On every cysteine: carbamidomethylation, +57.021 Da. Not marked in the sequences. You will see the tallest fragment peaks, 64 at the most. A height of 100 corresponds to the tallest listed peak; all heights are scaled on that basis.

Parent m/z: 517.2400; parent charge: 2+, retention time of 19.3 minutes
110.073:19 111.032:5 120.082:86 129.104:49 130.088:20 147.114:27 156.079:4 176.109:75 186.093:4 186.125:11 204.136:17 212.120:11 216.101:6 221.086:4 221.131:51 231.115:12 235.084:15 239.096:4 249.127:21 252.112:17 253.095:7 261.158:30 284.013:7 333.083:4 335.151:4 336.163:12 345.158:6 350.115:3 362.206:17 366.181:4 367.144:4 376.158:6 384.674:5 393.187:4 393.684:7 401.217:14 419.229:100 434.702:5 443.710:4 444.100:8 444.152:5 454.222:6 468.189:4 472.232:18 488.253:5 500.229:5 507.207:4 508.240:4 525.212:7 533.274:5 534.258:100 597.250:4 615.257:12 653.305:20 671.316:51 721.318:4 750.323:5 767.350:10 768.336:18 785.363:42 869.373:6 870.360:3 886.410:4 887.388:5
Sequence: FTNHN(deam)GTGGK
Confidence: almost certain
Mods: deamidation on N5 | Calculated mass: 1032.4625 Da | Mass error: +2.9 ppm | Explained intensity: 79% | Bond coverage: 9 of 9
Peak annotations:
110.073 19 Imm-H
111.032 5 n/a
120.082 86 Imm-F
129.104 49 y1-18
130.088 20 y1-17
147.114 27 y1
156.079 4 n/a
176.109 75 n/a
186.093 4 n/a
186.125 11 y2-18
204.136 17 y2
212.120 11 n/a
216.101 6 int(TN)
221.086 4 n/a
221.131 51 a2
231.115 12 b2-18
235.084 15 n/a
239.096 4 n/a
249.127 21 b2
252.112 17 int(NH)
253.095 7 int(HN(deam))
261.158 30 y3
284.013 7 n/a
333.083 4 n/a
335.151 4 n/a
336.163 12 y7^2
345.158 6 b3-18
350.115 3 n/a
362.206 17 y4
366.181 4 n/a
367.144 4 n/a
376.158 6 n/a
384.674 5 y8-17^2
393.187 4 y8^2
393.684 7 n/a
401.217 14 y5-18
419.229 100 y5
434.702 5 y9-18^2
443.710 4 y9^2
444.100 8 n/a
444.152 5 n/a
454.222 6 n/a
468.189 4 int(TNHN(deam))
472.232 18 a4
488.253 5 n/a
500.229 5 b4
507.207 4 n/a
508.240 4 precursor-18^2
525.212 7 n/a
533.274 5 n/a
534.258 100 y6
597.250 4 b5-18
615.257 12 b5
653.305 20 y7-18
671.316 51 y7
721.318 4 n/a
750.323 5 n/a
767.350 10 y8-18
768.336 18 y8-17
785.363 42 y8
869.373 6 y9-17
870.360 3 n/a
886.410 4 y9
887.388 5 n/a

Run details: The sample comes from Homo sapiens. Fragmented by HCD.